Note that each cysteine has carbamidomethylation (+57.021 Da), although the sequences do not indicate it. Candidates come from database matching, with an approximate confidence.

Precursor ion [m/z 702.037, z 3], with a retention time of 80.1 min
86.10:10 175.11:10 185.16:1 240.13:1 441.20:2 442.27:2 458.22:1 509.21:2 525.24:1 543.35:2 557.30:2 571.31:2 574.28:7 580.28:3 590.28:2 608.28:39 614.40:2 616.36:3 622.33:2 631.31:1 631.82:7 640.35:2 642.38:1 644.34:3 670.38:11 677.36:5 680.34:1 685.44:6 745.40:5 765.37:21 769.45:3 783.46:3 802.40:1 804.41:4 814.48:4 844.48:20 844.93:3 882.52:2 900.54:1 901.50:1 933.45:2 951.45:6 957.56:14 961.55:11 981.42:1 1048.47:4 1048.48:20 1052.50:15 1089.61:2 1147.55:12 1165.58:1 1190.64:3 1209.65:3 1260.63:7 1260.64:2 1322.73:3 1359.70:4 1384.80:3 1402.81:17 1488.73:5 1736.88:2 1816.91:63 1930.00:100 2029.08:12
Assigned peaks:
175.11: y2
616.36: y6
745.40: y7
844.48: y8
957.56: y9
509.21: b5
608.28: b6
804.41: b8
933.45: b9
1048.47: b10
1147.55: b11
574.28: b11^2+
1260.63: b12
1359.70: b13
680.34: b13^2+
1488.73: b14
1816.91: b17
1930.00: b18
2029.08: b19
590.28: b6-H2O
458.22: b9-H2O^2+
580.28: a6
441.20: internal PVED
86.10: immonium L/I
Rank 1: AGHQDVPVEDVIVEKAEIVG (99%)
Modified residues: none; Molecular formula: C92H150N24O32; Theoretical neutral mass: 2103.0848 Da; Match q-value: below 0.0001; Precursor neutral mass: 2103.089 Da
Likely co-fragmented peptide: VLTQFEAAGLVVR (2+, m/z 701.91): b4 442.27, y6 614.40, y7 685.44, y8 814.48, y9 961.55, y10 1089.61

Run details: The sample comes from Pseudomonas fluorescens. The sample: material: cells; medium: BHI broth; time: 24 h growth; extract: whole-cell lysate, tryptic digest. Protein digestion was performed with trypsin. Acquisition was done on TripleTOF 6600.